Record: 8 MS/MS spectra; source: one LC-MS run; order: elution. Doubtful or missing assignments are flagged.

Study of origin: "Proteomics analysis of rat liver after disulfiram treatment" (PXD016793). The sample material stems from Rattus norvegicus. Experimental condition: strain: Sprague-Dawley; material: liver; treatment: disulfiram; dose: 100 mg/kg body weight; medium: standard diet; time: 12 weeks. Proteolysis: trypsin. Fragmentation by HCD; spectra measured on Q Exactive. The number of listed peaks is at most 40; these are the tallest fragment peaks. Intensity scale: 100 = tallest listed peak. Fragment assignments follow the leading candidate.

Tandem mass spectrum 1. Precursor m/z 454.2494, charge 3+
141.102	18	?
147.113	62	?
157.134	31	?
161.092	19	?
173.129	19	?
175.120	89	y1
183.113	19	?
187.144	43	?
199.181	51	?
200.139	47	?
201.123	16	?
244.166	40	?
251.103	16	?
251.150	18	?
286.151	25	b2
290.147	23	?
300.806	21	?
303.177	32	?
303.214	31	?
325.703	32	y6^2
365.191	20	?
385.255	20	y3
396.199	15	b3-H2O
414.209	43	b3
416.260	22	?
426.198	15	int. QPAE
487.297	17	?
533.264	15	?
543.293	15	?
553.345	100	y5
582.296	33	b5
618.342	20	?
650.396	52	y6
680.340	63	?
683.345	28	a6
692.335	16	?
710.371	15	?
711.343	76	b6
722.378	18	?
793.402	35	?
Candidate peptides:
* ERQPAEPPAPLR (confidence 99%)
Monoisotopic mass: 1359.7259 Da
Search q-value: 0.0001
Protein: Tensin 1 (Tns1, A0A8I6A656)
Residues whose order the peaks leave open: E1-R2, P4-A5, P8-A9, P10-L11

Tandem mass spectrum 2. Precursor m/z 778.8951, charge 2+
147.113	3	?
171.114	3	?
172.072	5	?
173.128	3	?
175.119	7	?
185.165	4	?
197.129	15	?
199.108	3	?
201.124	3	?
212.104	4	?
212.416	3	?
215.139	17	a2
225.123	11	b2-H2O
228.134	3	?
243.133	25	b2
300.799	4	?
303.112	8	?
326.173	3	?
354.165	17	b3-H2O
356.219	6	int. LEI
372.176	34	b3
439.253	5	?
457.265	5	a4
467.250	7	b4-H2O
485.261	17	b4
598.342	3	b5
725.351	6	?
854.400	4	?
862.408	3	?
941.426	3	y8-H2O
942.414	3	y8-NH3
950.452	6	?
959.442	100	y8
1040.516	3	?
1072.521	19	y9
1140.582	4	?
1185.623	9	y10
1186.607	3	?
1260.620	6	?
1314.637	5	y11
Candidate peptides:
* ELEIIPLQRDDES (confidence 90%)
Monoisotopic mass: 1555.7730 Da
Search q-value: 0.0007
Protein: Inositol monophosphatase 1 (Impa1, P97697)
Residues whose order the peaks leave open: E1-L2, P6-S13

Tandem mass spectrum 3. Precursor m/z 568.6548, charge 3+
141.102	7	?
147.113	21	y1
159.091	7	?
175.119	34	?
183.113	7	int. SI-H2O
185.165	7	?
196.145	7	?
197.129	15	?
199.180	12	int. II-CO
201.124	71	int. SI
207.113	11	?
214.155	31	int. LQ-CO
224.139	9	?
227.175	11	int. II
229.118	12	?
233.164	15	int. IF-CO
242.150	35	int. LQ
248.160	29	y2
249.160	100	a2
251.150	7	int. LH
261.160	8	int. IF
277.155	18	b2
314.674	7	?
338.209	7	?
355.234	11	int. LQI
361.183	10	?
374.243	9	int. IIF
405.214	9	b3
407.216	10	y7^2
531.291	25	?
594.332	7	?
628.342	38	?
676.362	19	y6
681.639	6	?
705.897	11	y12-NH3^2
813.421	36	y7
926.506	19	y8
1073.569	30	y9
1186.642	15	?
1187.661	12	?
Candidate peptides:
* YLQIIFLHNNSITK (confidence 99%)
Monoisotopic mass: 1702.9406 Da
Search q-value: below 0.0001
Protein: Asporin (Aspn, A0A1W2Q6A1)
Residues whose order the peaks leave open: Y1-L2, N9-I12

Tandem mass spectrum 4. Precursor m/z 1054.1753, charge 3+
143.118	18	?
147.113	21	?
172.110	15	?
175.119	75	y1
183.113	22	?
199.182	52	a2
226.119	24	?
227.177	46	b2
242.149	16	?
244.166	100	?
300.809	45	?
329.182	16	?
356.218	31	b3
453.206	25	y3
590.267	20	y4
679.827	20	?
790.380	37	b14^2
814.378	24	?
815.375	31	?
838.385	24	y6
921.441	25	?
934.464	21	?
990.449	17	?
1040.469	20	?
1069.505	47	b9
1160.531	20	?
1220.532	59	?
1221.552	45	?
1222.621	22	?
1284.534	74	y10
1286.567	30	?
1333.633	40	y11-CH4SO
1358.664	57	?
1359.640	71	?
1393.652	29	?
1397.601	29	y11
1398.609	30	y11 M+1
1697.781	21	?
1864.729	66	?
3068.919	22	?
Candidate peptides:
* LLEMNLM[Oxidation]HAPQVADAILGNQM[Oxidation]FTHYDR (confidence 50%)
* LLEM[Oxidation]NLMHAPQVADAILGNQM[Oxidation]FTHYDR (confidence 35%)
The site of the modification is ambiguous.
Protein: Clathrin heavy chain 1 (Cltc, P11442)

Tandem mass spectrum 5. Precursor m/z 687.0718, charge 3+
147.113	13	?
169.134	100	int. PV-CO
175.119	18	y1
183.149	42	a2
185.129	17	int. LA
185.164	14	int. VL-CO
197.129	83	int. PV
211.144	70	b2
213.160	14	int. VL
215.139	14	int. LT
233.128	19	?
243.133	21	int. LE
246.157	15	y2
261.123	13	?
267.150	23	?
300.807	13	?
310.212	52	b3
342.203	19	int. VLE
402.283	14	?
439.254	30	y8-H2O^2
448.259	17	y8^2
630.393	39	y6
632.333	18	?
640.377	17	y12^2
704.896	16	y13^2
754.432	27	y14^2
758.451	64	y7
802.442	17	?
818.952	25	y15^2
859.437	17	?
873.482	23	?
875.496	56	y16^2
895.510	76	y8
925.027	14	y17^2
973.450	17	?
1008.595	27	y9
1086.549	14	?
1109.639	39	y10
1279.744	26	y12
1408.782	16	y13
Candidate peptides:
* IPVLEVEGLTLHQSLAIAR (confidence 99%)
Monoisotopic mass: 2058.1837 Da
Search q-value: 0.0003
Protein: Hematopoietic prostaglandin D synthase (Hpgds, O35543)
Residues whose order the peaks leave open: I1-P2, G8-L9, S14-I17

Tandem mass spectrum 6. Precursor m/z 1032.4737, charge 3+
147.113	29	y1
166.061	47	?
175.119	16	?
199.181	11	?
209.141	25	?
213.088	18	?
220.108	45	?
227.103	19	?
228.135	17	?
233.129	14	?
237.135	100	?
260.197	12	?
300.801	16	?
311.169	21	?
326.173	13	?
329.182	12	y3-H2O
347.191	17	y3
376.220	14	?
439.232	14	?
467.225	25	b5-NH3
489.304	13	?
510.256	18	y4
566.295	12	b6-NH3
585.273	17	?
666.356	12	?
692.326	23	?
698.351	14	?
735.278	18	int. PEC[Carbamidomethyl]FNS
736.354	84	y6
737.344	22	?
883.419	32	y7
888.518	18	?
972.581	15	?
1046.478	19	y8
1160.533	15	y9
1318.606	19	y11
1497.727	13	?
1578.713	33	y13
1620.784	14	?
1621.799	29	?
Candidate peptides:
* QGANIVSLPEC[Carbamidomethyl]FNSPYGTNYFPEYAEK (confidence 90%)
Monoisotopic mass: 3094.4019 Da
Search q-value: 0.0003
Protein: Omega-amidase NIT2 (Nit2, Q497B0)
Residues whose order the peaks leave open: Q1-S14, P15-Y16, G17-T18, P22-E23, A25-E26

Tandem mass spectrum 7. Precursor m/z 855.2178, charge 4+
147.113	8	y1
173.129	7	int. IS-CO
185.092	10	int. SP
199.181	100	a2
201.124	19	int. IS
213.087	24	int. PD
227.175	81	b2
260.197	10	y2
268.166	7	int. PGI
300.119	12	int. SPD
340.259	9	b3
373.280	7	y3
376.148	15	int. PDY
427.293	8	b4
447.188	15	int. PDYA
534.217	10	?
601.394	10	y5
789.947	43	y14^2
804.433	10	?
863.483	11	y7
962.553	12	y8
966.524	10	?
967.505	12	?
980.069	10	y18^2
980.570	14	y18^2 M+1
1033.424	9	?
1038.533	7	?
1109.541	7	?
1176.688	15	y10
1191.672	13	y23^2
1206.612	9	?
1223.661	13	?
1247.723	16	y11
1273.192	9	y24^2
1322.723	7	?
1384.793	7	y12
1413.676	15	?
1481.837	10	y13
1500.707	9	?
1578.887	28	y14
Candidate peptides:
* LIISPDYAYGATGHPGIIPPHATLVFDVELLK (confidence 99%)
Monoisotopic mass: 3416.8384 Da
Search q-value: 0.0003
Protein: Peptidyl-prolyl cis-trans isomerase FKBP1A (Fkbp1a, Q62658)
Residues whose order the peaks leave open: P5-A8, G10-H14, P15-I18, T23-L24, F26-D27, V28-E29

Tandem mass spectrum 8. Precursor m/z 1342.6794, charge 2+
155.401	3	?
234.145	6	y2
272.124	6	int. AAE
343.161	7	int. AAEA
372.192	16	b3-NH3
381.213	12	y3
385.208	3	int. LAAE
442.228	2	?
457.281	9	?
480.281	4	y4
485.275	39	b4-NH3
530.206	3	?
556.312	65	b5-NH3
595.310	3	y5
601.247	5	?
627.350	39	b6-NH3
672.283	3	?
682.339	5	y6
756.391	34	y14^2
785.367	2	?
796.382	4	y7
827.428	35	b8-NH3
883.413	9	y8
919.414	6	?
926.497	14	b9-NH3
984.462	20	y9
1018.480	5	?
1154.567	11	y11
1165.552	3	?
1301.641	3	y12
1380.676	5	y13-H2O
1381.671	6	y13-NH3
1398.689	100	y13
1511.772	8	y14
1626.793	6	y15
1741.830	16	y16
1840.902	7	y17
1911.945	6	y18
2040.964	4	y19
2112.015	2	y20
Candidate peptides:
* QFLLAAEAVDDIPFGITSNSDVFSK (confidence 99%)
Monoisotopic mass: 2683.3381 Da
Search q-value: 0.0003
Protein: Protein disulfide-isomerase (P4hb, P04785)
Residues whose order the peaks leave open: Q1-A5, G15-I16, S24-K25